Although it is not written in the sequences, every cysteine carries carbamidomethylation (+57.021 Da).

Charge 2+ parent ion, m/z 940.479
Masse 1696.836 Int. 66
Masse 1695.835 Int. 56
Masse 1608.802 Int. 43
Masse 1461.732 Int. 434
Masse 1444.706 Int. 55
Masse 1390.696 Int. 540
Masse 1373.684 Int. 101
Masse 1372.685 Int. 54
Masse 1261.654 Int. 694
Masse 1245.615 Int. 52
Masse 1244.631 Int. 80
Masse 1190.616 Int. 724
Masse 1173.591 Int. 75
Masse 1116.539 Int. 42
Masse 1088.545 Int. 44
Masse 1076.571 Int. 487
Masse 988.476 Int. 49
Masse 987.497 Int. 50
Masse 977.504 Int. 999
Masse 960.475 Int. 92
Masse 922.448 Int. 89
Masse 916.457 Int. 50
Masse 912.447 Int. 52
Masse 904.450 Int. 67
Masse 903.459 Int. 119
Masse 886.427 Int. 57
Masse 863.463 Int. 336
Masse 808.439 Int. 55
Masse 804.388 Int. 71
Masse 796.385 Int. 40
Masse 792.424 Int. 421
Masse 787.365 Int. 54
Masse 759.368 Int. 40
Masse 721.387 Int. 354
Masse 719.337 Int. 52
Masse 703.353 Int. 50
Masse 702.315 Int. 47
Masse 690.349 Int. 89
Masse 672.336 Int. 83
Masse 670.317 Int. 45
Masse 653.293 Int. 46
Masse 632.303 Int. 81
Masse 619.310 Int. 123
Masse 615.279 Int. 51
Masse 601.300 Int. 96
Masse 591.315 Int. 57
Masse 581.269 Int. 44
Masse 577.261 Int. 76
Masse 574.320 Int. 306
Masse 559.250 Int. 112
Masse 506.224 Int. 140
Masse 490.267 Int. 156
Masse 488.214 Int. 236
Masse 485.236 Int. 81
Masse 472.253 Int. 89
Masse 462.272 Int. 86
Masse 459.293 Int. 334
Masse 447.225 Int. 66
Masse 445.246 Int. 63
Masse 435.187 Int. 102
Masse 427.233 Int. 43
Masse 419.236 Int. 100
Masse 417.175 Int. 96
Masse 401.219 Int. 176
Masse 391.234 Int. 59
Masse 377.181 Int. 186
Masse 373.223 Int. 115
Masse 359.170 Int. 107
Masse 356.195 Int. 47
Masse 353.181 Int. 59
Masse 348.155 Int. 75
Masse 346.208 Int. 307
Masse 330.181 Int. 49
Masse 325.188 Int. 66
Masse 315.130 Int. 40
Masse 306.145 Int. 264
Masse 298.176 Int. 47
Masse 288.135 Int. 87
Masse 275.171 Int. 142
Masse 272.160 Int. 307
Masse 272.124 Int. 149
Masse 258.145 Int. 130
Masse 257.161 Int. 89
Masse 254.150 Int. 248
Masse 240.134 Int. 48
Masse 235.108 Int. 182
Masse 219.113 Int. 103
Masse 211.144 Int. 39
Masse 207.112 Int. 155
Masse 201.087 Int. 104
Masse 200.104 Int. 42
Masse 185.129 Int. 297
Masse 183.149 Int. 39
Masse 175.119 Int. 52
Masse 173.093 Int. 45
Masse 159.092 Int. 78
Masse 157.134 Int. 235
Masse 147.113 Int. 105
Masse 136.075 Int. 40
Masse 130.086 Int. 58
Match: ALSFAEANVNAAFDLAQK, 99%
Chemical formula: C84H130N22O27
Monoisotopic mass: 1878.9476 Da
Measured neutral mass: 1878.943 Da
Residues whose order the peaks leave open: A1-L2
Fragment assignments:
977.504 y9
1190.616 y11
1261.654 y12
1390.696 y13
1076.571 y10
1461.732 y14
792.424 y7
721.387 y6
863.463 y8
459.293 y4
272.160 b3
346.208 y3
574.320 y5
185.129 b2
306.145 SFA internal
254.150 b3-H2O
157.134 a2
235.108 SF internal
401.219 b4-H2O
490.267 b5
207.112 SF-CO internal
272.124 AEA internal
275.171 y2
258.145 y2-NH3
619.310 b6
903.459 b9
147.113 y1
201.087 AE internal
219.113 FA internal
435.187 SFAE internal
601.300 b6-H2O
960.475 y9-NH3
472.253 b5-H2O
257.161 y2-H2O
690.349 b7
288.135 SFA-H2O internal
462.272 a5
672.336 b7-H2O
1244.631 y12-NH3
348.155 FAE internal
1173.591 y11-NH3
804.388 b8
1696.836 y16 isotope
447.225 AFDL internal
130.086 y1-NH3
886.427 b9-NH3
591.315 a6
1695.835 y16
1444.706 y14-NH3
1372.685 y13-H2O
787.365 b8-NH3
356.195 VNAA internal
173.093 AE-CO internal
1088.545 b11
1608.802 y15
200.104 AQ internal
315.130 EAN internal
796.385 y15-NH3++

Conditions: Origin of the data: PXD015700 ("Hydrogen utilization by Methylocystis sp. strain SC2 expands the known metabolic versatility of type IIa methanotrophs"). The sample comes from Methylocystis hydrogenophila. Sample details: strain: SC2; material: cells. Cleaved with trypsin. Acquisition was done on Q Exactive.